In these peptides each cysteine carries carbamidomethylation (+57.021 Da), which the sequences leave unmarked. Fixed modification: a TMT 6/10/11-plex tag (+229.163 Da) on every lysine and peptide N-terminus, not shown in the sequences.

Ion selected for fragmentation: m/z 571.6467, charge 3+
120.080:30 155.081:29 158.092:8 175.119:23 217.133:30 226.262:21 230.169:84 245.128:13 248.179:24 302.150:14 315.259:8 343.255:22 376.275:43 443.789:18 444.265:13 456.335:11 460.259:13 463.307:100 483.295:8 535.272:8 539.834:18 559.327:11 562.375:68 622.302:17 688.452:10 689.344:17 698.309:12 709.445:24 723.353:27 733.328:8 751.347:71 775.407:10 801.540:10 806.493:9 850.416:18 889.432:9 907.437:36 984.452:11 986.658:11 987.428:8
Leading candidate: MSSSEVGPFVSK
How sure: 99%
Molecular formula: C70[13C]8H127N15[15N]2O23S
Monoisotopic mass: 1711.9221 Da
Mass error: -2.2 ppm
Explained intensity: 68%
Bond coverage: 9 of 11
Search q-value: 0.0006
Taxon: Homo sapiens
Observed mass: 1711.918 Da
Ions assigned: imm F = 120.08; internal GP = 155.08; internal PF-CO = 217.13; intact tag = 230.17; internal PF = 245.13; internal GPF = 302.15; y1 = 376.28; y2 = 463.31; b3 = 535.27; y3 = 562.38; b4 = 622.30; y4 = 709.45; a5 = 723.35; b5 = 751.35; y5 = 806.49; b6 = 850.42; b7-H2O = 889.43; b7 = 907.44

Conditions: The sample was sourced from Homo sapiens. Recorded for this sample: strain: SaOS-2; material: osteosarcoma cells; tmt mix: MST4 overexpression and empty vector control, three replicates each. The protease used was trypsin. Peptides were fragmented with HCD and the spectra were recorded on Orbitrap Fusion.